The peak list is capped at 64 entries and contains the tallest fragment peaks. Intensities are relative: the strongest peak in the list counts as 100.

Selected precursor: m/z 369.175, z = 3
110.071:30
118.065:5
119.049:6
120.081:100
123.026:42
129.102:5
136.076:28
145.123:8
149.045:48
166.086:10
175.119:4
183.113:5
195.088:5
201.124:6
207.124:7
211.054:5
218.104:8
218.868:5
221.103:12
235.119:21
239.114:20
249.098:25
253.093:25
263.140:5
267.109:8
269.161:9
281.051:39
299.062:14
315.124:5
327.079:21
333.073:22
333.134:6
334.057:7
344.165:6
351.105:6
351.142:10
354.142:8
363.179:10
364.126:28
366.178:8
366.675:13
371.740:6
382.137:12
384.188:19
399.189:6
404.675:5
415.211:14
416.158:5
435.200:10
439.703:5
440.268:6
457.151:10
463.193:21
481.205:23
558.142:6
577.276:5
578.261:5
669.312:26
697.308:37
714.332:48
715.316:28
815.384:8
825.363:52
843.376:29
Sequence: EHDVPHQPF (0.99)
Matched intensity: 49%; Bonds covered: 7 of 8; Taxon: Homo sapiens; Observed mass: 1104.503 Da
Matched peaks:
110.071:30 imm H
118.065:5 none
119.049:6 none
120.081:100 imm F
123.026:42 none
129.102:5 none
136.076:28 none
145.123:8 none
149.045:48 none
166.086:10 y1
175.119:4 none
183.113:5 none
195.088:5 none
201.124:6 none
207.124:7 int PH-CO
211.054:5 none
218.104:8 none
218.868:5 none
221.103:12 none
235.119:21 int PH
239.114:20 a2
249.098:25 b2-H2O
253.093:25 int HD
263.140:5 y2
267.109:8 b2
269.161:9 none
281.051:39 none
299.062:14 none
315.124:5 none
327.079:21 none
333.073:22 none
333.134:6 none
334.057:7 none
344.165:6 none
351.105:6 none
351.142:10 none
354.142:8 a3
363.179:10 int PHQ
364.126:28 b3-H2O
366.178:8 none
366.675:13 none
371.740:6 none
382.137:12 b3
384.188:19 none
399.189:6 none
404.675:5 none
415.211:14 none
416.158:5 none
435.200:10 none
439.703:5 none
440.268:6 none
457.151:10 none
463.193:21 b4-H2O
481.205:23 b4
558.142:6 none
577.276:5 none
578.261:5 b5
669.312:26 none
697.308:37 b6-H2O
714.332:48 none
715.316:28 b6
815.384:8 a7
825.363:52 b7-H2O
843.376:29 b7

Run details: In terms of species, the sample is from Homo sapiens. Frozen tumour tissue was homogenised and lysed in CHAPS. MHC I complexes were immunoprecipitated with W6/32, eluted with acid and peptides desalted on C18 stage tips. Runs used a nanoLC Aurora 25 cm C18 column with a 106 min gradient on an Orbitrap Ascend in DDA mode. The sample: material: primary tumor tissue (colon); clinical group: colorectal adenocarcinoma; extract: HLA class I peptides (W6/32 immunoprecipitation). The peptides under study were measured in the absence of a protease digestion step. The instrument in this experiment was Orbitrap Ascend.